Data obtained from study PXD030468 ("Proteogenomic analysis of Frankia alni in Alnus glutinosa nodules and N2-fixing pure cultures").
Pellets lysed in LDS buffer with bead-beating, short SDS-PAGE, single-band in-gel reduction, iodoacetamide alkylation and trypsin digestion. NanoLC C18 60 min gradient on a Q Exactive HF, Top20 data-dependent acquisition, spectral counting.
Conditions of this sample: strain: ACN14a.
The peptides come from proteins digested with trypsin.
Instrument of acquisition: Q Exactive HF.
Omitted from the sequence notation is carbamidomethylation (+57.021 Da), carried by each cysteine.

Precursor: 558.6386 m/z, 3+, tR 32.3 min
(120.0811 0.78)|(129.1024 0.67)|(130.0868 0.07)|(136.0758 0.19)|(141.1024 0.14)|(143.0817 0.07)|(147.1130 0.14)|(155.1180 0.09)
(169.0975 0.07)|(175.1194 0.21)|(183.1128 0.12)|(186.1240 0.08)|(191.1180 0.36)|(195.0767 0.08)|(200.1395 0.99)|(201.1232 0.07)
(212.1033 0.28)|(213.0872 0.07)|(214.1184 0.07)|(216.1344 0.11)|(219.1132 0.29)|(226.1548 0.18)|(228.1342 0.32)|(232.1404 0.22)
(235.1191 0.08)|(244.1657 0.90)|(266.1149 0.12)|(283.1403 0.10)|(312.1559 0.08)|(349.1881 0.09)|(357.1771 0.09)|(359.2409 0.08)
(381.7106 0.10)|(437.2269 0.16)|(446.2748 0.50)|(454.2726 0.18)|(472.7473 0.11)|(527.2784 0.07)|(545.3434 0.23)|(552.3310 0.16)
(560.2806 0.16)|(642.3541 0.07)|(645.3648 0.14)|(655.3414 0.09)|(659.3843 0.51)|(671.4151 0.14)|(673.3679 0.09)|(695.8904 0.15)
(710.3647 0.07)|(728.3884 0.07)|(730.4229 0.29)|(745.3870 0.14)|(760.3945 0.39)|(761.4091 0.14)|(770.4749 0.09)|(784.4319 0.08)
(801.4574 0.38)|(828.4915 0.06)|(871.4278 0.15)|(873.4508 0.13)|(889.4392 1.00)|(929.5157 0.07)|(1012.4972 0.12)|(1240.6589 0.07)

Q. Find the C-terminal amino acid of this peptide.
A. The residue is arginine (R).

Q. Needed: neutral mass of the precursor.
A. Neutral mass = 3 × (m/z − 1.00728) = 1672.894 Da.

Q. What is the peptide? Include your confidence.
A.
1. FASKPDVQAANVSALR	confident, 99%

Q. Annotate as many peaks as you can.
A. 120.0811 -> immonium F, 659.3843 -> y6, 446.2748 -> y4, 801.4574 -> y8, 191.1180 -> a2, 219.1132 -> b2, 730.4229 -> y7, 545.3434 -> y5, 175.1194 -> y1, 437.2269 -> b8++, 745.3870 -> b7, 873.4508 -> b8, 472.7473 -> b9++, 312.1559 -> internal-PDV, 359.2409 -> y3, 784.4319 -> y8-NH3, 642.3541 -> y6-NH3, 1240.6589 -> y12, 929.5157 -> y9

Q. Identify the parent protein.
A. Ferredoxin oxidoreductase alpha subunit (FRAAL6799, Q0RAW8), residues 193 to 208.

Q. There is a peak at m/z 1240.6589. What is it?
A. The peak at m/z 1240.6589 is y12: the last 12 residues (PDVQAANVSALR), charge 1+.